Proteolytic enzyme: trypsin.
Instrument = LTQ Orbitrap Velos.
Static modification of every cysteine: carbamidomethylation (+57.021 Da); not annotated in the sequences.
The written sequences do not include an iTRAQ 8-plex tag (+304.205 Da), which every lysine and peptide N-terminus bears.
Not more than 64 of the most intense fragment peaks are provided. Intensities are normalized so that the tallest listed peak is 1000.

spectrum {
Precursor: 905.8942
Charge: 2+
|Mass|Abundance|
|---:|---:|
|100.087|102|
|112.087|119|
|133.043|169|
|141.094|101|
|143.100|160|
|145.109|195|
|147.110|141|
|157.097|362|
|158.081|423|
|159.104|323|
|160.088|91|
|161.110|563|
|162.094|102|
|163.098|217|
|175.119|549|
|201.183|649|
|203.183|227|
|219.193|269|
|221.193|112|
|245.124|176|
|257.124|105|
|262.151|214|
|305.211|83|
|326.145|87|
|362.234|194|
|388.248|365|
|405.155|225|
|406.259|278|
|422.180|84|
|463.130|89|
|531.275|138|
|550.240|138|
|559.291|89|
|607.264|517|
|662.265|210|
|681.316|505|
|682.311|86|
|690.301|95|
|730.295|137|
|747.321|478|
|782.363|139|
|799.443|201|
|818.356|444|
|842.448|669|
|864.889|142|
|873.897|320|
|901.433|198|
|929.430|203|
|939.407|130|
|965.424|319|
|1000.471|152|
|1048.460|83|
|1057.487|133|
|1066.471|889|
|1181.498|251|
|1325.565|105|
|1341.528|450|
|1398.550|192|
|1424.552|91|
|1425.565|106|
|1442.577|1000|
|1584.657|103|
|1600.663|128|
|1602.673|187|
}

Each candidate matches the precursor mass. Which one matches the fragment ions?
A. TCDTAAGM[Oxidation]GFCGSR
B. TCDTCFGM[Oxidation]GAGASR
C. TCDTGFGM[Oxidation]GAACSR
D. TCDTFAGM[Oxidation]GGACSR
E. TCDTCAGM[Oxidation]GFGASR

The peptide is TCDTFAGM[Oxidation]GGACSR (D). Compare the matched b and y ions: 5 for A, 5 for B, 6 for C, 11 for D and 5 for E.

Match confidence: firm
Fragment annotation:
imm. R-NH3	112.087
imm. C(cam)	133.043
y1	175.119
y2-NH3	245.124
y2	262.151
whole tag	305.211
y3-NH3	405.155
b1	406.259
y3	422.180
y5	550.240
y6	607.264
b3	681.316
y7-CH4SO	690.301
y8-CH4SO	747.321
b4	782.363
y9-CH4SO	818.356
parent-CH4SO²⁺	873.897
a5	901.433
b5	929.430
y10-CH4SO	965.424
b6	1000.471
b7	1057.487
y11-CH4SO	1066.471
y12-CH4SO	1181.498
y13-CH4SO	1341.528